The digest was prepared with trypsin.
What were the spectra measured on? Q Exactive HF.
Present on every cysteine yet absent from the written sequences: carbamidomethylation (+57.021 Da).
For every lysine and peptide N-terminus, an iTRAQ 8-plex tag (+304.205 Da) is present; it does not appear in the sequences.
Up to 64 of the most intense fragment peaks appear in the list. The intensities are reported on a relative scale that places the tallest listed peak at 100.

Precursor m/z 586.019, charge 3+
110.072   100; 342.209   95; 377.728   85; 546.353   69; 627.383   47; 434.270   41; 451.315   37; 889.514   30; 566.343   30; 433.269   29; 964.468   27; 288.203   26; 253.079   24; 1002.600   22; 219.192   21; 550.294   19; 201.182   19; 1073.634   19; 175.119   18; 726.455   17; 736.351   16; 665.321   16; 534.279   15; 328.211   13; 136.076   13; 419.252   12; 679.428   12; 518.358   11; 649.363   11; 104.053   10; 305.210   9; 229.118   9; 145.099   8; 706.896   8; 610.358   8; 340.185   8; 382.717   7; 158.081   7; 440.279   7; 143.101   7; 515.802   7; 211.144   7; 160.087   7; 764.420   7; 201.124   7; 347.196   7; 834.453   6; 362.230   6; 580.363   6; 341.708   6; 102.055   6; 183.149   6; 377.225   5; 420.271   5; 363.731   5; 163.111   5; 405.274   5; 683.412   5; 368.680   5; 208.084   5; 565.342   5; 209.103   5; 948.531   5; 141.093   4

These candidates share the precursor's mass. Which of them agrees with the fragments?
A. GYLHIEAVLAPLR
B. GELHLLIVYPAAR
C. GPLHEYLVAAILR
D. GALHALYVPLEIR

D, i.e. GALHALYVPLEIR. Count the b and y ions that match: 3 for A, 2 for B, 3 for C and 17 for D.

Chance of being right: 0.99
Marked peaks: 175.119 y1 +R; 288.203 y2 +I; 627.383 y5 +PLE; 726.455 y6 +V; 363.731 y6²⁺; 889.514 y7 +Y; 1002.600 y8 +L; 1073.634 y9 +A; 362.230 b1 +G; 433.269 b2 +A; 546.353 b3 +L; 683.412 b4 +H; 342.209 b4²⁺; 377.728 b5²⁺ +A; 434.270 b6²⁺ +L; 515.802 b7²⁺ +Y; 565.342 b8²⁺ +V; 610.358 y5-NH3; 405.274 a2; 518.358 a3; 183.149 int PL-CO; 209.103 int HA; 211.144 int PL; 340.185 int PLE; 102.055 imm E; 110.072 imm H; 136.076 imm Y; 305.210 cleaved tag